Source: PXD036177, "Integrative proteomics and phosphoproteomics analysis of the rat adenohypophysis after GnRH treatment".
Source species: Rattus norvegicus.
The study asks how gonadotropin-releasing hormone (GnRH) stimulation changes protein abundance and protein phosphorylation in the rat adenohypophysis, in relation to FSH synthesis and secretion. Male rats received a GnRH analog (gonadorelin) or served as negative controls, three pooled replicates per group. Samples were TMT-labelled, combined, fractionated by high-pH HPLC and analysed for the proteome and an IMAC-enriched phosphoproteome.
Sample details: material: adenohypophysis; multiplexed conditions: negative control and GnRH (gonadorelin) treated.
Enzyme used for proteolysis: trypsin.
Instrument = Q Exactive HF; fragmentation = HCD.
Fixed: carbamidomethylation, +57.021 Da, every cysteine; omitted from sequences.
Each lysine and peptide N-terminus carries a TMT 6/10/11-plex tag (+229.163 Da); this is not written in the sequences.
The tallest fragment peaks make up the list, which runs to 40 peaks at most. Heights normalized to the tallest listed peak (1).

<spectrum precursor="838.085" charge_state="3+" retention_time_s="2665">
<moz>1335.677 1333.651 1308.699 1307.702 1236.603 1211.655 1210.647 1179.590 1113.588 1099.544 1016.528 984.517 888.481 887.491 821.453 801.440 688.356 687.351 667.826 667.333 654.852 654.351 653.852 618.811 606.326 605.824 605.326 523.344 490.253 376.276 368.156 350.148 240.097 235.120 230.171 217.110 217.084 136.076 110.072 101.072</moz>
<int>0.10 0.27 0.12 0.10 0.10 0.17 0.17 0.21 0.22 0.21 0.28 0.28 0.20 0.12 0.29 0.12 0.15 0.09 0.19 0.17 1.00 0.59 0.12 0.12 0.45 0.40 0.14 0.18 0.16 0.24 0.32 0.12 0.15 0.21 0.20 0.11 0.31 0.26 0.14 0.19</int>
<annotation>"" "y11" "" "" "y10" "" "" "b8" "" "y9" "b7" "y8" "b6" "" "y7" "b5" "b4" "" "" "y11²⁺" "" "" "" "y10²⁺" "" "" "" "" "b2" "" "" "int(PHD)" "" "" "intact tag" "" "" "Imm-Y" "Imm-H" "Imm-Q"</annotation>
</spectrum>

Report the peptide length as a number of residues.
Number of residues: 19.

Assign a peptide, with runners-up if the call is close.
MEPTLSQYPHDYPYSLVSR [99%]

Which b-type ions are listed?
b2, b4, b5, b6, b7 and b8.